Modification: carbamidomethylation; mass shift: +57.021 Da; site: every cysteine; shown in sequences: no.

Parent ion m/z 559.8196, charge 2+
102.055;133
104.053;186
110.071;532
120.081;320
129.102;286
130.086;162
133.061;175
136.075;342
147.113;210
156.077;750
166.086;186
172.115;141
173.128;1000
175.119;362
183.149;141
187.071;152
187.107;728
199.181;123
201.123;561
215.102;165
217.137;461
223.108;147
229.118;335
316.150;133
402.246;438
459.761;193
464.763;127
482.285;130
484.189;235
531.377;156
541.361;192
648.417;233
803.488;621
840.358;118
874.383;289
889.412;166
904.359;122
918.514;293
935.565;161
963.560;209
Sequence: SLDPLRPIAH
Conf.: 0.35
Precursor neutral mass: 1117.625 Da
Annotated peaks:
156.077,y1+
803.488,y7+
402.246,y7++
918.514,y8+
459.761,y8++
201.123,b2+
316.150,b3+
963.560,b9+
482.285,b9++
173.128,a2+
935.565,a9+
229.118,internal-LD
648.417,internal-PLRPIA
110.071,imm H

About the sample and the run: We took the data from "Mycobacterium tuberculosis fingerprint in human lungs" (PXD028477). The study's record names Homo sapiens and Mycobacterium tuberculosis H37Rv. Sample conditions: material: exhaled breath condensate; extract: total protein, trypsin digest. Cleavage enzyme: trypsin. The measurements were made on Q Exactive HF-X.